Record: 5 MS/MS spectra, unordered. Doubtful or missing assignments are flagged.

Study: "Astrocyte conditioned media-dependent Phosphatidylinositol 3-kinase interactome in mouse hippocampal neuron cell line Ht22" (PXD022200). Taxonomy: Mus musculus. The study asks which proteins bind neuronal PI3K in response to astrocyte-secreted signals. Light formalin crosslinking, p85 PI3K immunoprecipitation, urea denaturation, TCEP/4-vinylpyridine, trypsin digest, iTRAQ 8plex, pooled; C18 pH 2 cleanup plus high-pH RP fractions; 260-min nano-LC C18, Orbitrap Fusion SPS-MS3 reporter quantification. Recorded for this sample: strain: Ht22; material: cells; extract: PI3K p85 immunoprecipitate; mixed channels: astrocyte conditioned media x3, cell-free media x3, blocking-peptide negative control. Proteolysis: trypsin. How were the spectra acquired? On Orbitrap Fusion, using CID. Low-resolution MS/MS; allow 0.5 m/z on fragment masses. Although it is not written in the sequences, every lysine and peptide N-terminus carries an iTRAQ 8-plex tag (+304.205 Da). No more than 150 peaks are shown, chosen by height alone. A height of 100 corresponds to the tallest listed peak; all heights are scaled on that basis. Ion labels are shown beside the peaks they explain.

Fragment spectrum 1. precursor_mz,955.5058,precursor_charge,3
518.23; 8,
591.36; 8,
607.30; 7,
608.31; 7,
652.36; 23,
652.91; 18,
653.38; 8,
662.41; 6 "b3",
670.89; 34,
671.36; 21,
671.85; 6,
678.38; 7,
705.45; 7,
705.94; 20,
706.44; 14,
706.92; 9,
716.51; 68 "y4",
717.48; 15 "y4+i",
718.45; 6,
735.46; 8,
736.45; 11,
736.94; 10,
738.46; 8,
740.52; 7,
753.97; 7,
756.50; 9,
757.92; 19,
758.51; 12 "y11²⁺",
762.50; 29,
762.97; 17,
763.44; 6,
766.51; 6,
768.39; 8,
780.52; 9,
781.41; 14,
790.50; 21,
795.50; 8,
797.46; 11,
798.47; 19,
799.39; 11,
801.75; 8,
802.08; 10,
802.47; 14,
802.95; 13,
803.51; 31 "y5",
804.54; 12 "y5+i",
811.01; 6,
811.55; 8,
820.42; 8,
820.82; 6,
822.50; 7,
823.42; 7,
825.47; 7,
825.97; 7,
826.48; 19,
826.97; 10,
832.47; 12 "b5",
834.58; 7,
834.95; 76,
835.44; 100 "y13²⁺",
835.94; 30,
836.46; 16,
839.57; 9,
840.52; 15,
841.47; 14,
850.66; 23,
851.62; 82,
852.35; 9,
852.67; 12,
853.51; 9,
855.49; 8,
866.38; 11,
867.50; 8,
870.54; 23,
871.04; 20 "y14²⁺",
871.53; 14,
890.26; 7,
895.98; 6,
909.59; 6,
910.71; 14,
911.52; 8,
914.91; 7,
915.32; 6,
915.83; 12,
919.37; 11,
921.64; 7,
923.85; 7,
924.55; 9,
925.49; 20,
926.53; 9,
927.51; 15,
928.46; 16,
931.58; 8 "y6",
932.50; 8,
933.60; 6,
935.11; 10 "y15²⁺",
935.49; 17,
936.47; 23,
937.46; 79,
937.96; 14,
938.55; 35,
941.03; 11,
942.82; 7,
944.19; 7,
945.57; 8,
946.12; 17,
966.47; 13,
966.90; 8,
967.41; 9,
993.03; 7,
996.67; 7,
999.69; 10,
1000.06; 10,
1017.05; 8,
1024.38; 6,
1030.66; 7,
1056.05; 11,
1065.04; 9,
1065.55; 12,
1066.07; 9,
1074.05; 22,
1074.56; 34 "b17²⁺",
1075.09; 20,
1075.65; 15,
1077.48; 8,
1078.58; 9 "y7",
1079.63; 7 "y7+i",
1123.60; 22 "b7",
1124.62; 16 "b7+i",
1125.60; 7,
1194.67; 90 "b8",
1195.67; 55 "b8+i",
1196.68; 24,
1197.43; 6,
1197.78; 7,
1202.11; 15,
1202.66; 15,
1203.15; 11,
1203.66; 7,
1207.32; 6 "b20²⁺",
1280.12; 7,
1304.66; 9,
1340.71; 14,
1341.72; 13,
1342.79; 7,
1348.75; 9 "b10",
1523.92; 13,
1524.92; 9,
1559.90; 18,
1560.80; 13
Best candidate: TQQGLYQAPGPN[Deamidated]PQFQSPPAK with an M+1 precursor
Match probability: 0.50
Competing matches: TQQGLYQ[Deamidated]APGPNPQ[Deamidated]FQSPPAK (confidence 0.15); TQQGLYQAPGPN[Deamidated]PQ[Deamidated]FQSPPAK (confidence 0.05); TQQGLYQ[Deamidated]APGPN[Deamidated]PQFQSPPAK (confidence 0.05)
Neutral mass: 2863.496 Da (M+1 peak)

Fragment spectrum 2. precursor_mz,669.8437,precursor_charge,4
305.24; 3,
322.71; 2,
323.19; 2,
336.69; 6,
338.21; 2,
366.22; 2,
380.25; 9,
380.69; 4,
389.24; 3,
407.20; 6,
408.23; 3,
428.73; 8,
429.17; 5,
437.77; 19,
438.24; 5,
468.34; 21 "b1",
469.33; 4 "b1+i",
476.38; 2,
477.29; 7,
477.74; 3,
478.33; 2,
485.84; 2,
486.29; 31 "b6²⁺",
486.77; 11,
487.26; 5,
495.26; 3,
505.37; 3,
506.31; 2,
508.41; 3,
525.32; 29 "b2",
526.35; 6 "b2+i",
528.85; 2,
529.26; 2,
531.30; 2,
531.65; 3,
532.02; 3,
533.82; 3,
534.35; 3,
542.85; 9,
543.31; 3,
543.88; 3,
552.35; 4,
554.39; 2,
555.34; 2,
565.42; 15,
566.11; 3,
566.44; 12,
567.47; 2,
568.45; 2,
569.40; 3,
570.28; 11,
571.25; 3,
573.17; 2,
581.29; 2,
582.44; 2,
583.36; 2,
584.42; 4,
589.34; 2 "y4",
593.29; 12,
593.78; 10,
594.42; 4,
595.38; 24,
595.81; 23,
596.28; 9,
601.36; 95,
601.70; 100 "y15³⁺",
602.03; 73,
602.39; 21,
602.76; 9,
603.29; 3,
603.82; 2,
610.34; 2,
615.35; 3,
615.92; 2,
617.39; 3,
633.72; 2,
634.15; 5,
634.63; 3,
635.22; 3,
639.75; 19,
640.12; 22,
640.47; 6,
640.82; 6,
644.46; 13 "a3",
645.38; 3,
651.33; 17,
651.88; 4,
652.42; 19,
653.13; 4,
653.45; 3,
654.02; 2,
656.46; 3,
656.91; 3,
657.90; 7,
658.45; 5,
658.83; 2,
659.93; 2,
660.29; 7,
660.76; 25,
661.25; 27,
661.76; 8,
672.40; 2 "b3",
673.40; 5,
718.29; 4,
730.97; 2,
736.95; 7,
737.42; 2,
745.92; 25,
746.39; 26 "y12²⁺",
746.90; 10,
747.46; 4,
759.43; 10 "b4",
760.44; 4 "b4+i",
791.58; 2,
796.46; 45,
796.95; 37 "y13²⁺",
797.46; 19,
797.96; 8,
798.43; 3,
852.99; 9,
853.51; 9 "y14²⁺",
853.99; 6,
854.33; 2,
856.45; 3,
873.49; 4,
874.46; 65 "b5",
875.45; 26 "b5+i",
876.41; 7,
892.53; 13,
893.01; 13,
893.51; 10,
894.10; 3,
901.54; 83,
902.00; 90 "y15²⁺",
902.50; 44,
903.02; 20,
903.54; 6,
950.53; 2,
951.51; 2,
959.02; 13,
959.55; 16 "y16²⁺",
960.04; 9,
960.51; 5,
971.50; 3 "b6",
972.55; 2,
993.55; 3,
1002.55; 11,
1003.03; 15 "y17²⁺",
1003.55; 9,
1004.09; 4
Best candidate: YGFSDPLTFN[Deamidated]SVVELINHYR
Match probability: 0.35
Competing matches: YGFSDPLTFNSVVELINHYR with an M+1 precursor (confidence 0.25)
The 1 Da shift has two readings: isotope or deamidation.
Neutral mass: 2675.346 Da

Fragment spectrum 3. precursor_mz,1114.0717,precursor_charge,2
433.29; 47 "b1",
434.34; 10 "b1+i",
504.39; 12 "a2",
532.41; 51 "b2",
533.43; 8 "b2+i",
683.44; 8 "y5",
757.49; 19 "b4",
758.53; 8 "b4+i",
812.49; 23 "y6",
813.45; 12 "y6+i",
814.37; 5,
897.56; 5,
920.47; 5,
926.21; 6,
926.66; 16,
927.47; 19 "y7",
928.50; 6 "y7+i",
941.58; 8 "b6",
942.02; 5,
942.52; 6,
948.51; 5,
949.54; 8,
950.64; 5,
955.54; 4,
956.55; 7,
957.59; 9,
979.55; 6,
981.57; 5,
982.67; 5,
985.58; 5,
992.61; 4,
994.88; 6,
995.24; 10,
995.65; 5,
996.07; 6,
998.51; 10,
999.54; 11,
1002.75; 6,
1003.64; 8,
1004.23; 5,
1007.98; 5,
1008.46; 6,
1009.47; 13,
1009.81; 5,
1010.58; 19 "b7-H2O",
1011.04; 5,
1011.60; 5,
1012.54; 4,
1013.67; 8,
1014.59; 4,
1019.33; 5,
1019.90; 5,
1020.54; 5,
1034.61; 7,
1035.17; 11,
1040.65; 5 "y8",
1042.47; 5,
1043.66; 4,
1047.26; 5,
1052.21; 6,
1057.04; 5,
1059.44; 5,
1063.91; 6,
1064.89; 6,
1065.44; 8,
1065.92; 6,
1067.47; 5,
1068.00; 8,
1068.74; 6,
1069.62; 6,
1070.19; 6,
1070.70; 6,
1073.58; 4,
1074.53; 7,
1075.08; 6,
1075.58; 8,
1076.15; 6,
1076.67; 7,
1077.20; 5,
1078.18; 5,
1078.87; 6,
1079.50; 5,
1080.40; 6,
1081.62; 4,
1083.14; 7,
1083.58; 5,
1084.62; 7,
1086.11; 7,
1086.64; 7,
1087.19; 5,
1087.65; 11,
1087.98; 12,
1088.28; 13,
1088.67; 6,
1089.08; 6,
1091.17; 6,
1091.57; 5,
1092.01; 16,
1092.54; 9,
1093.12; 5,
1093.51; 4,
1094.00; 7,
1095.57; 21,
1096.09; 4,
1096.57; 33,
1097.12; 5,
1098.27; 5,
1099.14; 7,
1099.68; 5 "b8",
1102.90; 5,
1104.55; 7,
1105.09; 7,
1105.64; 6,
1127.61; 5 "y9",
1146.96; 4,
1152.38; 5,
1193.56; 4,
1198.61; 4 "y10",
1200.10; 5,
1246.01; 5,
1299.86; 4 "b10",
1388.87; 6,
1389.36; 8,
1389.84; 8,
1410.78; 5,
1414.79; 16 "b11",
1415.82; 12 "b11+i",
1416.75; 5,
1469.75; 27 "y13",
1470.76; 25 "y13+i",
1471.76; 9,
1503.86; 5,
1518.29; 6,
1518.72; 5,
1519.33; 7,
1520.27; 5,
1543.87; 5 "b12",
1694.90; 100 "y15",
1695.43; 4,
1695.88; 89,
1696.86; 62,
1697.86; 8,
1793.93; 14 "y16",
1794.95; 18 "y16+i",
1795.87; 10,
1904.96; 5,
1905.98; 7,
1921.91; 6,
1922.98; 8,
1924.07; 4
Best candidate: QVPQPSSASLDEYTLMR with an M+1 precursor
Match probability: 0.99
Competing matches: none in contention
Share of listed intensity explained: 34%
Cleavages seen: 10 of 16
Neutral mass: 2226.129 Da (M+1 peak)

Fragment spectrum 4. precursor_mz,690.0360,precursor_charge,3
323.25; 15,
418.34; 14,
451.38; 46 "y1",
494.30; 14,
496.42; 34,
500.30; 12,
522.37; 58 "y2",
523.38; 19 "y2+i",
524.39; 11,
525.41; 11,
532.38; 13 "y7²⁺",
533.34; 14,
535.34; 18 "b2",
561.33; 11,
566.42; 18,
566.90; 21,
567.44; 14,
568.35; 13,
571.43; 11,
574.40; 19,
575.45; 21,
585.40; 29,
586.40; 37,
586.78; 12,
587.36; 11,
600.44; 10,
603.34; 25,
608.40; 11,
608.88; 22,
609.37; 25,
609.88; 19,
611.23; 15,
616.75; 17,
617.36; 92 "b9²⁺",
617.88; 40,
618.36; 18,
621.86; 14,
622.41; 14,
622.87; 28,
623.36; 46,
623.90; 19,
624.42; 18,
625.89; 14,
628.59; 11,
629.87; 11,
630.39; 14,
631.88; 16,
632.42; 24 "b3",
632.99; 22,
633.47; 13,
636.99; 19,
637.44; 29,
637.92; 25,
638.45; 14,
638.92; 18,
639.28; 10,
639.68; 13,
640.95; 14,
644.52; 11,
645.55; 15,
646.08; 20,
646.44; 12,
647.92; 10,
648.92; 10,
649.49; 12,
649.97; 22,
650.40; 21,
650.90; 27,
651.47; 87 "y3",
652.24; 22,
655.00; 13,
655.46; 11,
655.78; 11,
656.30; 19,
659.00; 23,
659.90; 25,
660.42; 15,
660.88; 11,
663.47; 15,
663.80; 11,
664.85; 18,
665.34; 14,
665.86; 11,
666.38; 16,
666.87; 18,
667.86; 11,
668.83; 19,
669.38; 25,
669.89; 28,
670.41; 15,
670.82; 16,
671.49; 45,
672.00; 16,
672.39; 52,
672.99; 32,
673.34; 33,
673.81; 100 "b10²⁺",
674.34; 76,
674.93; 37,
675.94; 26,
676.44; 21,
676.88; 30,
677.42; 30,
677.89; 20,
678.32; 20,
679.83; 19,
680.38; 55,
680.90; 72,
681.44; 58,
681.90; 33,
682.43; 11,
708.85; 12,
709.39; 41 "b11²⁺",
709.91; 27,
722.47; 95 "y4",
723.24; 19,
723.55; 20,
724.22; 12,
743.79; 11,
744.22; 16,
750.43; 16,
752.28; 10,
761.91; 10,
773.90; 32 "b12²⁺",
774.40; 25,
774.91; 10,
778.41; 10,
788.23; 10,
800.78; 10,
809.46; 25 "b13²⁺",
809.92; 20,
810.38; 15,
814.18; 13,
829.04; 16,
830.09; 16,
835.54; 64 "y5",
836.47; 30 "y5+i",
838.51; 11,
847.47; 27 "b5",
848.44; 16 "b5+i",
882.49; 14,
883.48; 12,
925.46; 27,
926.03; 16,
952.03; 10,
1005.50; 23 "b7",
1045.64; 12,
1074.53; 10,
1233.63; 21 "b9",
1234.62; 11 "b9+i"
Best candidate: DDPSQSAN[Deamidated]LLAEAK
Match probability: 0.65
Competing matches: DDPSQ[Deamidated]SANLLAEAK (confidence 0.25)
Localization is not certain.
Neutral mass: 2067.086 Da

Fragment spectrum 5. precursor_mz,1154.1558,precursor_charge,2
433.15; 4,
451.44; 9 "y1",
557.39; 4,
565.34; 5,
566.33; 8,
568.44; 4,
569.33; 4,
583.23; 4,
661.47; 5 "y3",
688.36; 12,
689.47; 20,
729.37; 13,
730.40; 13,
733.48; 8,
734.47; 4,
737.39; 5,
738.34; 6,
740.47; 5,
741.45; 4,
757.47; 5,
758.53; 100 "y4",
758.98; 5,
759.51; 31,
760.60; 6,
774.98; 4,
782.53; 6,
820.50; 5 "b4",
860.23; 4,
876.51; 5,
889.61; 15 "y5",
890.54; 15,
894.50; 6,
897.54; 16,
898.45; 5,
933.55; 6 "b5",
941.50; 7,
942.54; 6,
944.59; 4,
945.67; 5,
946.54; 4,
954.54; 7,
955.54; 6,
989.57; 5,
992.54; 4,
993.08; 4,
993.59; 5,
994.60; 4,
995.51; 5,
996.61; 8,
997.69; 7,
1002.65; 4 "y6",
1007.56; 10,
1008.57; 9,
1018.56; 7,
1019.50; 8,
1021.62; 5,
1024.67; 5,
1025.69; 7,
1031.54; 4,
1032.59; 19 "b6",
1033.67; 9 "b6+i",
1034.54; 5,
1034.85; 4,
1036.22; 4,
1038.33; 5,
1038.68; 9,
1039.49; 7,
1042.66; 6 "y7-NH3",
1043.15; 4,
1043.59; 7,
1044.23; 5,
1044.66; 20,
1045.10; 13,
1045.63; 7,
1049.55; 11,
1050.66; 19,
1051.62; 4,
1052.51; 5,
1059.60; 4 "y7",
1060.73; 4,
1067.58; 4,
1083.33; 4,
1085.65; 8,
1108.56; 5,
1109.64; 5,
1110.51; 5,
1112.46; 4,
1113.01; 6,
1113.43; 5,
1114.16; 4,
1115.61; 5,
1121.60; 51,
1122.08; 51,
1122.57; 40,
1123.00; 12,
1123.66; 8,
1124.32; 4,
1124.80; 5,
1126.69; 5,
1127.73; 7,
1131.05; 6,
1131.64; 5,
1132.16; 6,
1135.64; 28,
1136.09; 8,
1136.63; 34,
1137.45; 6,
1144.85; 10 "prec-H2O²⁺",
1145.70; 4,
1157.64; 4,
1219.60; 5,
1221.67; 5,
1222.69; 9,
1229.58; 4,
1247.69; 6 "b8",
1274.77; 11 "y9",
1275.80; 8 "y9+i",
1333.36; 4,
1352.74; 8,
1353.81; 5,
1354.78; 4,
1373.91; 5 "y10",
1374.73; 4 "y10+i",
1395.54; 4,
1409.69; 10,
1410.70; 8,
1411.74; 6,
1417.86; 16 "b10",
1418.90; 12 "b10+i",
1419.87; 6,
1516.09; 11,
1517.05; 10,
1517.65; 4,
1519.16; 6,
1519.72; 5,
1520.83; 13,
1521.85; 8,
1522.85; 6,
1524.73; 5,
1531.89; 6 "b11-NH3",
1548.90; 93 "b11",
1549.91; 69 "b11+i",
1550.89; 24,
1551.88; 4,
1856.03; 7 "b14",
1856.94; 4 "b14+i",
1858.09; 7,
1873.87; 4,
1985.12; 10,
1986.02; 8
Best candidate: TREELVSQGIMPPLK with an M+1 precursor
Match probability: 0.50
Competing matches: none in contention
Neutral mass: 2306.297 Da (M+1 peak)